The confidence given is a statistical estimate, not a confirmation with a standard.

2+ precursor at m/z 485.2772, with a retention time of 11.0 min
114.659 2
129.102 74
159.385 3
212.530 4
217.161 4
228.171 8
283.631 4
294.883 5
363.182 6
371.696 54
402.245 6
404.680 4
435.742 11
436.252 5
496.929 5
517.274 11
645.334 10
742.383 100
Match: VKPQDVQR [0.99]
PTMs: none
Calculated monoisotopic mass: 968.5403 Da
Precursor mass error: -0.5 ppm
Bond coverage: 5 of 7
From protein: Large ribosomal subunit protein bL25 (rplY, Q9KRK0)
Residues: 70-77
Organism: Vibrio cholerae
Stretches of unproven order: V6-R8
Assigned peaks: {"228.17": "b2", "363.18": "y6-NH3++", "371.70": "y6++", "402.25": "y3", "435.74": "y7++", "436.25": "b4-NH3", "517.27": "y4", "645.33": "y5", "742.38": "y6"}

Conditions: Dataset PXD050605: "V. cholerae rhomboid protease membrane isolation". Sample source (organism): Vibrio cholerae O1 biovar El Tor str. N16961. Membrane fractions of Vibrio cholerae wild type, a glpG deletion mutant and an rssP insertion mutant were compared by label-free proteomics. The aim was to find proteins that need the rhomboid proteases GlpG or RssP for membrane localization. The sample: strain: N16961; material: membrane fraction; fraction: gel band 10. Digested with trypsin. The instrument in this experiment was Orbitrap Fusion Lumos.